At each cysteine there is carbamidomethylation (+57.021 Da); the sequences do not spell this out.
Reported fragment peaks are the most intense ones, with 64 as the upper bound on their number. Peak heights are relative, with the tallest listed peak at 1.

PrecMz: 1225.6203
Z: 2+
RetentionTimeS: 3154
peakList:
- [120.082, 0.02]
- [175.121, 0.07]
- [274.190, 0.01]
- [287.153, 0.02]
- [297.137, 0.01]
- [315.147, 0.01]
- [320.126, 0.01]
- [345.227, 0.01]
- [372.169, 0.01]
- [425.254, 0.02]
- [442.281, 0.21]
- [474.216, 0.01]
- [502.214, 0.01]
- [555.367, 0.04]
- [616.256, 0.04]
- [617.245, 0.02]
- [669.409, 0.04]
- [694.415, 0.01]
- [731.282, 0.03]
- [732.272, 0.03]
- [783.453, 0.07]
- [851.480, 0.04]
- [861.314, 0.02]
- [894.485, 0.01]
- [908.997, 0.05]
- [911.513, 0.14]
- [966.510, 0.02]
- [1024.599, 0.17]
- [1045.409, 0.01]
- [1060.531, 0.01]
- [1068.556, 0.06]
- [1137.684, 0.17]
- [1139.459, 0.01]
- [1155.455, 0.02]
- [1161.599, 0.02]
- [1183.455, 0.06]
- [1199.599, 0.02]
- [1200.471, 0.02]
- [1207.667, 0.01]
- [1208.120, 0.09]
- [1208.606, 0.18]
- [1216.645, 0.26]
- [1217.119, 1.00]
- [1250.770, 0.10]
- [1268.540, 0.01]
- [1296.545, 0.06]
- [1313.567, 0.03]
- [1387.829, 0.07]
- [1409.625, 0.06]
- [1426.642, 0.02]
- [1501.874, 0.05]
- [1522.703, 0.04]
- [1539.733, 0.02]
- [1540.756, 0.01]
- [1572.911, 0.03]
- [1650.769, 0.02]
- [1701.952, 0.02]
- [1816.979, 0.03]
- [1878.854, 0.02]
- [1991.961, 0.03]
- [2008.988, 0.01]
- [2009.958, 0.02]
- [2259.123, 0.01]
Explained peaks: 175.121: y1; 274.190: y2; 345.227: y3; 442.281: y4; 555.367: y5; 669.409: y6; 783.453: y7; 911.513: y8; 1024.599: y9; 1137.684: y10; 1250.770: y11; 1387.829: y12; 694.415: y12++; 1501.874: y13; 1572.911: y14; 1701.952: y15; 851.480: y15++; 1816.979: y16; 908.997: y16++; 966.510: y17++; 1068.556: y19++; 1161.599: y20++; 315.147: b2; 372.169: b3; 1200.471: b10; 1313.567: b11; 1426.642: b12; 1539.733: b13; 425.254: y4-NH3; 894.485: y8-NH3; 297.137: b2-H2O; 502.214: b4-NH3; 616.256: b5-H2O; 617.245: b5-NH3; 731.282: b6-H2O; 732.272: b6-NH3; 861.314: b7-NH3; 1045.409: b9-H2O; 1183.455: b10-NH3; 1296.545: b11-NH3; 1409.625: b12-NH3; 1522.703: b13-NH3; 1650.769: b14-NH3; 1878.854: b16-NH3; 287.153: a2; 1217.119: p-NH3++; 320.126: internal-GFD; 120.082: imm(F)
Proposed peptide: QWGFDDEANHLLLQNNLPAVR
Posterior probability: 99%
Mods: none | Calculated monoisotopic mass: 2449.2139 Da | Error: +5.0 ppm | Bond coverage: 20 of 20 | Precursor neutral mass: 2449.226 Da | Residues the ladder does not order: none

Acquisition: The analysed material came from Homo sapiens. The fragments were produced by HCD.